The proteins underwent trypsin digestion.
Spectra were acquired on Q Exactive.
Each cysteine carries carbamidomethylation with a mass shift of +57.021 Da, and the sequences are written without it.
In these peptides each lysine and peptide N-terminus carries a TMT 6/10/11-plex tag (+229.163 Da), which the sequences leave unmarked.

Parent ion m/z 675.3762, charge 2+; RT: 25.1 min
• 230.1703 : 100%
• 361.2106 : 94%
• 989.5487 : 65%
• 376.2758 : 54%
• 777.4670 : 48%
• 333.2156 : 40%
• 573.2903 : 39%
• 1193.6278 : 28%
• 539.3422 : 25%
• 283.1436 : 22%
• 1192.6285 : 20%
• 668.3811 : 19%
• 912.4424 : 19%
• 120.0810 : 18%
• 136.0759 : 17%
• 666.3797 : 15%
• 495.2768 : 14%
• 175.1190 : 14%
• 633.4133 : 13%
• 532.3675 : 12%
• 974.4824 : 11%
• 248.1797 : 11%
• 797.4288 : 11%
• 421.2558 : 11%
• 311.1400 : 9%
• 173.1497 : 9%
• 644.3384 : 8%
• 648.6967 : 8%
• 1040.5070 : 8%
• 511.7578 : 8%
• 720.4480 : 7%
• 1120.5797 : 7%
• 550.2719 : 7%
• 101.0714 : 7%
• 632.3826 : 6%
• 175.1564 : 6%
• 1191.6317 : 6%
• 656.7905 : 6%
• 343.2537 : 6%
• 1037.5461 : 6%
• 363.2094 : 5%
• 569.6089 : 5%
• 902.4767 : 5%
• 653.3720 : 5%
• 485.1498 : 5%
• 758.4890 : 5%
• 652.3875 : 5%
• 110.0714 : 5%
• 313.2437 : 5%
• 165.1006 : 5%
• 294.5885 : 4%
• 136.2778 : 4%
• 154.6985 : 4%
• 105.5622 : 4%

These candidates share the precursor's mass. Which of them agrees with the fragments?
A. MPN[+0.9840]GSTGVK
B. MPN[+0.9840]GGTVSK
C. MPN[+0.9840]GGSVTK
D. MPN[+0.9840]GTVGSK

Option A. Ion types: b and y; matched: 10 for A, 8 for B, 8 for C and 8 for D.

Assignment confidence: 99%
Fragment ions: y1 = 376.2758; y3 = 532.3675; y4 = 633.4133; y5 = 720.4480; y6 = 777.4670; y8 = 989.5487; y8 2+ = 495.2768; b1 = 361.2106; b3 = 573.2903; b8 = 974.4824; a1 = 333.2156; p-H2O 2+ = 666.3797; whole tag = 230.1703